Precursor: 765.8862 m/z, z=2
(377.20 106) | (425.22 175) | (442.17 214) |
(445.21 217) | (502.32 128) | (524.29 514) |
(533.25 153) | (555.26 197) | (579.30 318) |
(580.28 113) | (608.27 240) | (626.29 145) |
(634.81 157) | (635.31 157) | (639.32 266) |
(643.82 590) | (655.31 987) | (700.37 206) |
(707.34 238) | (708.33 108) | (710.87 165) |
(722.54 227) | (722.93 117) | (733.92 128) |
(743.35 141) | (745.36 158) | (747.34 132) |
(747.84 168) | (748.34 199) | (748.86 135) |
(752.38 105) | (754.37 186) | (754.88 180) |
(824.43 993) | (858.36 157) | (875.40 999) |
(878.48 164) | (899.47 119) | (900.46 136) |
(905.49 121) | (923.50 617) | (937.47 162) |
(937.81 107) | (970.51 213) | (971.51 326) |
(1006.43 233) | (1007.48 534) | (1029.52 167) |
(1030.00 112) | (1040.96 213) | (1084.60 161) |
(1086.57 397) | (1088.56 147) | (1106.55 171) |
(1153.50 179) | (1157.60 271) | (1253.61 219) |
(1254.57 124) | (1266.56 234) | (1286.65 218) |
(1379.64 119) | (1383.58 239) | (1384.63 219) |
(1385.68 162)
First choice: MIEAYVGKDVFMK
Match probability: 99%
Modified residues: none
Chemical formula: C70H111N15O19S2
Theoretical neutral mass: 1529.7622 Da
Precursor error: -2.8 ppm
Backbone bonds with an ion: 10 of 12
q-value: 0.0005
Neutral mass: 1529.758 Da
Stretches of unproven order: G7-K8, M12-K13
Explained peaks: 824.43 = y7; 923.50 = y8; 643.82 = y11++; 1007.48 = b9; 524.29 = y4; 1086.57 = y9; 579.30 = y10++; 1157.60 = y10; 639.32 = y5; 608.27 = b5; 707.34 = b6; 1253.61 = b11; 1286.65 = y11; 445.21 = b4; 700.37 = y12++; 425.22 = y3; 1106.55 = b10; 635.31 = y11-NH3++; 634.81 = y11-H2O++; 905.49 = y8-H2O; 580.28 = a5

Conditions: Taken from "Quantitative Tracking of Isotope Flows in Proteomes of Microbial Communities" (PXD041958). Sample details: organism: acid mine drainage microbial community; material: biofilm; time: time point 0; setting: laboratory bioreactor, 40 °C, aerobic. The protease used was trypsin. Acquisition details: instrument LTQ Orbitrap Velos, fragmentation CID.